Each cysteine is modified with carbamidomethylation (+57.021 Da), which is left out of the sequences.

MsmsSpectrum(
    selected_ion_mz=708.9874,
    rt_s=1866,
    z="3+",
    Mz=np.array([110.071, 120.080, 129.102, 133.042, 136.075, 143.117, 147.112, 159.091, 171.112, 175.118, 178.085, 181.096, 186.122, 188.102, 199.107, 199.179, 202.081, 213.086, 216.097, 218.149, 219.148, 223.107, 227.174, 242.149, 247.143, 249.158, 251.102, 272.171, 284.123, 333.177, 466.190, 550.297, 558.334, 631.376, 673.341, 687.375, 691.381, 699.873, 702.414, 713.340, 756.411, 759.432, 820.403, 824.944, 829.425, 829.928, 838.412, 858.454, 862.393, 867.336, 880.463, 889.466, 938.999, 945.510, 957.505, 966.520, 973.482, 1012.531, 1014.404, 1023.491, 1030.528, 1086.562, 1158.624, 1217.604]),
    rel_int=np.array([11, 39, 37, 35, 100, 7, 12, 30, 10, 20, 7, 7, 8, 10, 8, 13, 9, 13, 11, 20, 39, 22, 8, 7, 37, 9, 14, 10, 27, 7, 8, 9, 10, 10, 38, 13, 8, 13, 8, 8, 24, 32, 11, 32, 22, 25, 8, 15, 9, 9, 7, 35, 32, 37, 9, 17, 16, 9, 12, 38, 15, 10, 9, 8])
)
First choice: AGICGSCAMMIN[+0.9840]GKPGLACR, probability 0.90
PTMs: deamidation on N12; Precursor error: -0.1 ppm; Share of listed intensity explained: 14%; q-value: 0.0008; Observed mass: 2123.940 Da
Labelled peaks: immonium C(cam) 133.042 | y1 175.118 | b3 242.149 | y6 673.341 | y8 858.454 | y16(2+) 862.393 | y9 973.482 | y10 1086.562 | y11 1217.604

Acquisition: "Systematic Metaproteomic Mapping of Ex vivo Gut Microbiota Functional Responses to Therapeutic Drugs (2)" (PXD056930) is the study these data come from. Recorded for this sample: organism: human gut metagenome; material: feces (ex vivo cultured gut microbiota). The sample was digested using trypsin. These are HCD spectra acquired on Orbitrap Exploris 480.